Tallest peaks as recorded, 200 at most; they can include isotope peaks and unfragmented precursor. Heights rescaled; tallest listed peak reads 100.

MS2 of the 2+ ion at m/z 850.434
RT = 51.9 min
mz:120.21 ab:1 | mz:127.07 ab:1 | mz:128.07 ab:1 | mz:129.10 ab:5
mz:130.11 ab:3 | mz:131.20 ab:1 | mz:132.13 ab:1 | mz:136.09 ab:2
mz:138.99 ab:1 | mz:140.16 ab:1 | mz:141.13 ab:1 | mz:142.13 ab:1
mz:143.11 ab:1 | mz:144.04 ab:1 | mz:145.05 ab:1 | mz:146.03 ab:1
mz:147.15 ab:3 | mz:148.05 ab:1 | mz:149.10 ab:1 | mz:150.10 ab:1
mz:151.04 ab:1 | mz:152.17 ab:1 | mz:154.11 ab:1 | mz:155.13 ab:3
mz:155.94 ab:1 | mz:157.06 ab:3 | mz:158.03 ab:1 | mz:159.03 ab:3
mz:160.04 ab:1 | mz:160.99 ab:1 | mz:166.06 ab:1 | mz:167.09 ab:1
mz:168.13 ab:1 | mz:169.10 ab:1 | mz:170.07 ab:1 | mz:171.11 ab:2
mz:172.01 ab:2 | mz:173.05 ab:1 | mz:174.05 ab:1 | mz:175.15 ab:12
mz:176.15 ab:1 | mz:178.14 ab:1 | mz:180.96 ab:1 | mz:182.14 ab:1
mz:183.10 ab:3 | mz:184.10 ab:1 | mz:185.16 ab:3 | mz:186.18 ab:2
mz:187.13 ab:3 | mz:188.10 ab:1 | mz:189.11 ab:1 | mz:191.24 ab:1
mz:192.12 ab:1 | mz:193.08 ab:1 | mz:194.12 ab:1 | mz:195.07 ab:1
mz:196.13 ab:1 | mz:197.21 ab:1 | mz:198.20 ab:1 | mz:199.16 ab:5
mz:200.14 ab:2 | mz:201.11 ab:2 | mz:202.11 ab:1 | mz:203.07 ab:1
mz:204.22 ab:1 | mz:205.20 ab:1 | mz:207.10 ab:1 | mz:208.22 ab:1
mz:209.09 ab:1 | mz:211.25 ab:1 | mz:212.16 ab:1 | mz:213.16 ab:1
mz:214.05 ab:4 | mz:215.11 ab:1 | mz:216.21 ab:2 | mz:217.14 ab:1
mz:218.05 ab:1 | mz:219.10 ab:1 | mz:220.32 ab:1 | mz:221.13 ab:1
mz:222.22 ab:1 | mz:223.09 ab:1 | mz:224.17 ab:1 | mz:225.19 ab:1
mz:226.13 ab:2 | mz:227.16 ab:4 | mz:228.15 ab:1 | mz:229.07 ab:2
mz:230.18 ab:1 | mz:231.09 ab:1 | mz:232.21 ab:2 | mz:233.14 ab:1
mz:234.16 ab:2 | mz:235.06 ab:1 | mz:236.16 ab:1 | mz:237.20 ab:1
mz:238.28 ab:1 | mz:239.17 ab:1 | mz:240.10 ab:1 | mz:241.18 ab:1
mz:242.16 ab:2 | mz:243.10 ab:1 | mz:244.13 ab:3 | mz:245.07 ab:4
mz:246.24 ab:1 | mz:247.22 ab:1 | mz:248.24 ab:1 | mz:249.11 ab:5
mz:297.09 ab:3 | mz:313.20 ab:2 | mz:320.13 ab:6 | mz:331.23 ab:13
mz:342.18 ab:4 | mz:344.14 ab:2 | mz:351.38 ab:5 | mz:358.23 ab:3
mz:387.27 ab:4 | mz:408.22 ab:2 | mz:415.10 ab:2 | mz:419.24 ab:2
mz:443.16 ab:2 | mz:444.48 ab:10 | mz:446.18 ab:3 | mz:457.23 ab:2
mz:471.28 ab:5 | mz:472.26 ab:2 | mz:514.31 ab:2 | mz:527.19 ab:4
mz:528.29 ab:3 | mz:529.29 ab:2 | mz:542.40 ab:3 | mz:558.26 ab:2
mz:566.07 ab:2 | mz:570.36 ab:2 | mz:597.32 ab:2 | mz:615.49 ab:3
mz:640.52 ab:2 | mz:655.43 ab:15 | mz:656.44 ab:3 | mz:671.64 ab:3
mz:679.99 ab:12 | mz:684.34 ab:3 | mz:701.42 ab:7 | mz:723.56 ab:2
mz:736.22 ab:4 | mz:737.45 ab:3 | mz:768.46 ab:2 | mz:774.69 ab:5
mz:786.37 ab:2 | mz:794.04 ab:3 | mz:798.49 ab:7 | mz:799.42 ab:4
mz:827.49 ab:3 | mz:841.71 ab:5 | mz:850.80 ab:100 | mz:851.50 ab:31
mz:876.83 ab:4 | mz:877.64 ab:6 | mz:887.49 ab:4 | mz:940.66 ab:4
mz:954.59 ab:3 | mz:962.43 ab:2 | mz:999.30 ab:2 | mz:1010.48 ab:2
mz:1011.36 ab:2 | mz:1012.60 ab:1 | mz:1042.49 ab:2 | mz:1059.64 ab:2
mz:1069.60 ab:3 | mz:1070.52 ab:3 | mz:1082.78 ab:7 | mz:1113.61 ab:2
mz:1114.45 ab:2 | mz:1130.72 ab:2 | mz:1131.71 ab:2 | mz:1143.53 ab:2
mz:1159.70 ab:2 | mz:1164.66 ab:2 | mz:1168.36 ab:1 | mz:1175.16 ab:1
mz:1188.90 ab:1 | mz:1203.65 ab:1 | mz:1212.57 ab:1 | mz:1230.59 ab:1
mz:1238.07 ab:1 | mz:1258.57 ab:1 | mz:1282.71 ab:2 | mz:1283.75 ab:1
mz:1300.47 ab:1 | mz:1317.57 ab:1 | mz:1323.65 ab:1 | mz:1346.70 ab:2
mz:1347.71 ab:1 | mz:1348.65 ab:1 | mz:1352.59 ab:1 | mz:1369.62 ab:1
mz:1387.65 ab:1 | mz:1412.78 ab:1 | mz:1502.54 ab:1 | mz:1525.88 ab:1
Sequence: LLDEVAGDADAVAERR, probability 99%
Modifications: none
Calculated mass: 1698.8537 Da
Intensity explained: 20%
Bonds covered: 10 of 15
Source protein: Fatty acid synthase (MSMEI_4637, I7GCU8)
Position in protein: 708-723
Order not shown by the fragments: G7-D8, A9-D10, A11-E14
Peak identities:
y1: 175.15
a2: 199.16
b2-H2O: 209.09
b2: 227.16
y2-H2O: 313.20
y2: 331.23
b3: 342.18
y8++: 444.48
b4: 471.28
b4 iso1: 472.26
y4-NH3: 514.31
a5: 542.40
b5: 570.36
y12++: 615.49
y13++: 679.99
y6: 701.42
y15++: 794.04
precursor-H2O++: 841.71
y8: 887.49
y10: 1059.64
y11: 1130.72
y11 iso1: 1131.71
b14: 1369.62

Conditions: The sample derives from Mycolicibacterium smegmatis. Sample conditions: material: whole cells; medium: Middlebrook 7H9; time: mid-exponential phase (OD600 0.8); genotype: nagA deletion mutant. Enzyme used for proteolysis: trypsin. Instrument for these spectra: Orbitrap Fusion. Fragment masses are of low resolution, good to about 0.5 m/z.